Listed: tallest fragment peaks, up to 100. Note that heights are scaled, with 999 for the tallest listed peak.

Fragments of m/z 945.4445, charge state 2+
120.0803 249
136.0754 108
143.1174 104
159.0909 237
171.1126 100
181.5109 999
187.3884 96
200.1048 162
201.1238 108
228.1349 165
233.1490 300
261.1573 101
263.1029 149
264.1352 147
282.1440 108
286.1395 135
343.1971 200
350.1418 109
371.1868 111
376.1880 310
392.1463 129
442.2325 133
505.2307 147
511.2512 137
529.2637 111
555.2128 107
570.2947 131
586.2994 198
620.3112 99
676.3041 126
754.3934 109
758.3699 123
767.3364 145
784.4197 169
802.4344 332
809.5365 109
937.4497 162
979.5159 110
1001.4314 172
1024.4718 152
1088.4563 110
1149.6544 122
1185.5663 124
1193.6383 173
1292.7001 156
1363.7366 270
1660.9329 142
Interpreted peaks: 233.1490 [y2 +TL] | 802.4344 [y8] | 263.1029 [b2 +FD] | 376.1880 [b3 +I] | 767.3364 [b6 +FED] | 1001.4314 [b8 +YA] | 1088.4563 [b9 +S] | 343.1971 [y3-18] | 784.4197 [y8-18] | 286.1395 [int. SPT] | 392.1463 [int. FED] | 442.2325 [int. PTTAA] | 505.2307 [int. DIFE] | 555.2128 [int. FEDY] | 120.0803 [Imm-F] | 136.0754 [Imm-Y]
Likeliest peptide: FDIFEDYASPTTAAQTL 0.90
Modifications: none; Chemical formula: C86H124N18O30; Error: +0.7 ppm; Intensity explained: 36%; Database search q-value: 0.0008; Observed mass: 1888.874 Da; Peptide ends: one end was not made by the enzyme

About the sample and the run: Derived from Homo sapiens. The proteins underwent trypsin digestion. Spectrometer: Orbitrap Eclipse.